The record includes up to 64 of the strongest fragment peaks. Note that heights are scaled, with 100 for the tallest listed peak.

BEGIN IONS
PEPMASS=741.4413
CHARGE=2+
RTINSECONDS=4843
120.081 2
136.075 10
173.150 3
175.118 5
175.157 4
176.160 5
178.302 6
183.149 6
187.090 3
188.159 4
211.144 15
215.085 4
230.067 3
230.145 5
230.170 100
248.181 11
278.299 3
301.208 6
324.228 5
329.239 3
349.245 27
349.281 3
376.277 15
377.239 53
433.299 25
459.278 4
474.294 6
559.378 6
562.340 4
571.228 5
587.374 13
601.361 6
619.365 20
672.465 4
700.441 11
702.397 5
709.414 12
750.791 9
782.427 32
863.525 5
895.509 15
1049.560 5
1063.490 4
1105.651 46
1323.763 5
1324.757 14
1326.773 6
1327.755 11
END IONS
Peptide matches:
#1 [TMT6plex]-FPLIYGEGK[TMT6plex] (prob. 99%)
Monoisotopic mass: 1480.8695 Da
Matched intensity: 70%
Cleavages seen: 8 of 8
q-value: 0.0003
Measured neutral mass: 1480.868 Da
Order taken from the database: none
Fragment annotation: Imm-F at 120.081, Imm-Y at 136.075, internal-PL-CO at 183.149, internal-PL at 211.144, intact tag at 230.170, internal-PLI at 324.228, a1 at 349.245, y1 at 376.277, b1 at 377.239, y2 at 433.299, b2 at 474.294, a3 at 559.378, y3 at 562.340, b3 at 587.374, y4 at 619.365, y5 at 782.427, b5 at 863.525, y6 at 895.509, y8 at 1105.651

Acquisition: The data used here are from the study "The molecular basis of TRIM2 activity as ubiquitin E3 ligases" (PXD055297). Species in the dataset: Homo sapiens and Mus musculus. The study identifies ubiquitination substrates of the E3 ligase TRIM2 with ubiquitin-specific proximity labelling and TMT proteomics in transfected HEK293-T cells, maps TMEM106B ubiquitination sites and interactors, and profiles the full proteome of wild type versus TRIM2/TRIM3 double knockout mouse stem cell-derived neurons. Sample details: method: TMT isobaric labelling, high pH reversed-phase fractionation, nanoLC-MS/MS DDA; fraction: fraction 7. The protease here was trypsin. Precursors were fragmented using HCD.